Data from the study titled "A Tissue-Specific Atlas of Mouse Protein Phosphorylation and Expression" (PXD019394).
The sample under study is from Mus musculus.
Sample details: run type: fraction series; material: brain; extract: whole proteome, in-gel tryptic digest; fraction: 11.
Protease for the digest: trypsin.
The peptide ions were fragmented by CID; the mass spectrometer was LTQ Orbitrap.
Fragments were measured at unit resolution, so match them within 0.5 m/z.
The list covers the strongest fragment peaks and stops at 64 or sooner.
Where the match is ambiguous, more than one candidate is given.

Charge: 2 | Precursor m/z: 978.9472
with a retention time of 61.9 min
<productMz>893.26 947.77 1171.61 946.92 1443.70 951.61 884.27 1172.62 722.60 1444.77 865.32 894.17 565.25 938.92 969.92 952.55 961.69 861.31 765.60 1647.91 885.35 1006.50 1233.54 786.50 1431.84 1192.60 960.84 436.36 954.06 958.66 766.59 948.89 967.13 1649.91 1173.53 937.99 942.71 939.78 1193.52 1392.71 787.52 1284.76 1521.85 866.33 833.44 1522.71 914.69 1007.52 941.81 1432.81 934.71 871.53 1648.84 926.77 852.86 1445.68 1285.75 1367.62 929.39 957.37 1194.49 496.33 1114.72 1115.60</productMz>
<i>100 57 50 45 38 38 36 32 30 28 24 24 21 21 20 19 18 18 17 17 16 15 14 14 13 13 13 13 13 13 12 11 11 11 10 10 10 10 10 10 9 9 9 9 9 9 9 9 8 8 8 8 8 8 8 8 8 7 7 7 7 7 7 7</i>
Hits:
  TAHSEM[Oxidation]IGYWTVEFGGR	99%
Modifications: oxidation on M6
Elemental formula: C87H125N23O27S
Calculated mass: 1955.8836 Da
Precursor error: -1.9 ppm
Matched intensity: 45%
Source protein: Protein NipSnap homolog 3B (Nipsnap3b, Q9CQE1)
Residues: 64-80
Neutral mass: 1955.880 Da
Order not fixed by the main ion series: T1-A2, S4-E5, T11-V12, F14-R17
Assignments:
y4: 436.36
y7: 765.60
b7: 786.50
y15-H2O²⁺: 884.27
y15²⁺: 893.26
y8: 951.61
y8 M+1: 952.55
parent-H2O²⁺: 969.92
b9: 1006.50
b9 M+1: 1007.52
y9: 1114.72
y10: 1171.61
y10 M+1: 1172.62
b10: 1192.60
b10 M+1: 1193.52
y11: 1284.76
y11 M+1: 1285.75
b12: 1392.71
y12: 1431.84
y12 M+1: 1432.81
b13: 1521.85
b13 M+1: 1522.71
y14: 1647.91
y14 M+1: 1648.84